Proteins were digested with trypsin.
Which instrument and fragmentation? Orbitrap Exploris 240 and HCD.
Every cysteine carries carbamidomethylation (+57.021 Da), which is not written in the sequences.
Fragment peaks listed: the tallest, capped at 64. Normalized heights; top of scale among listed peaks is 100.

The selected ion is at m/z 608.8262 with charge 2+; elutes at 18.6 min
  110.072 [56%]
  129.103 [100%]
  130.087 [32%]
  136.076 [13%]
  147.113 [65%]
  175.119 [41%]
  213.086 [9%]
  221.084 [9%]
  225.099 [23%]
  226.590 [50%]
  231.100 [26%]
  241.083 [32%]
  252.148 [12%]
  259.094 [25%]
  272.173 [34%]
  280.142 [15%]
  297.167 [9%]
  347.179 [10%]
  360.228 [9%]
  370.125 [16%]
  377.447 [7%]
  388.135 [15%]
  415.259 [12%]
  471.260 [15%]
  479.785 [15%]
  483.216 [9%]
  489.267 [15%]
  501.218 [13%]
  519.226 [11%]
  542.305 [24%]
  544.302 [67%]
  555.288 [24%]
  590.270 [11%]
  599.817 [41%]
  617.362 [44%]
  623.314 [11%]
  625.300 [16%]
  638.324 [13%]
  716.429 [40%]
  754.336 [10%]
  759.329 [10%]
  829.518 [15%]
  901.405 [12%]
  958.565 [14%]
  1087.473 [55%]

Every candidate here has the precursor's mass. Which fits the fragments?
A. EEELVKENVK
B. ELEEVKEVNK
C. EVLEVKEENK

Option A. b and y ions that find a matching peak: 13 for A, 7 for B and 2 for C.

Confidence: confident
Labelled peaks:
129.103	y1-H2O
130.087	y1-NH3
147.113	y1
231.100	a2
241.083	b2-H2O
259.094	b2
360.228	y3
370.125	b3-H2O
388.135	b3
415.259	y7 2+
471.260	y4-H2O
479.785	y8 2+
483.216	b4-H2O
489.267	y4
501.218	b4
544.302	y9 2+
599.817	prec-H2O 2+
617.362	y5
716.429	y6
829.518	y7
958.565	y8